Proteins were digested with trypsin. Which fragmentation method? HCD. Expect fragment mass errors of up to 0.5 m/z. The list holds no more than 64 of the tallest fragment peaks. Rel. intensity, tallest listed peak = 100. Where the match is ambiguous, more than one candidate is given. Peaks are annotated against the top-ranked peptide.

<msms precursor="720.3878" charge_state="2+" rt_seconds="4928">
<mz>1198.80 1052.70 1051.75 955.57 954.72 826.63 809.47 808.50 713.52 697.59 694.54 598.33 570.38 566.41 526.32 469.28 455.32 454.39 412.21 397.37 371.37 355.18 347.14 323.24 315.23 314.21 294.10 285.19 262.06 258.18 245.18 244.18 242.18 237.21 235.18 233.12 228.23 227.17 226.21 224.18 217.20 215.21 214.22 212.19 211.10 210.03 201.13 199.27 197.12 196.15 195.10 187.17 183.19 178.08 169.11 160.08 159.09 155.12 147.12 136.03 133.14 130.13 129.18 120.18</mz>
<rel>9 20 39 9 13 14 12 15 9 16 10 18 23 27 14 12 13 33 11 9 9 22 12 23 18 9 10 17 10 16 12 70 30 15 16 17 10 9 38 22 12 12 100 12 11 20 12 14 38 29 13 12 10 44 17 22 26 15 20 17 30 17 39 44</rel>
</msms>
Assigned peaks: imm(F) at 120.18, y1-H2O at 129.18, y1 at 147.12, imm(W) at 159.09, a2 at 214.22, b2-H2O at 224.18, y2-H2O at 226.21, b2 at 242.18, y2 at 244.18, y4 at 454.39, y4 M+1 at 455.32, b4-NH3 at 469.28, b5-NH3 at 526.32, y7-H2O at 808.50, y10 at 1051.75, y10 M+1 at 1052.70, y11 at 1198.80
Best candidate: QIFPGAEGWPLPK
Certainty: 99%
Other contenders: none
PTMs: none
Elemental formula: C70H102N16O17
Calculated monoisotopic mass: 1438.7609 Da
Matched intensity: 42%
Cleavages seen: 5 of 12
Measured neutral mass: 1438.761 Da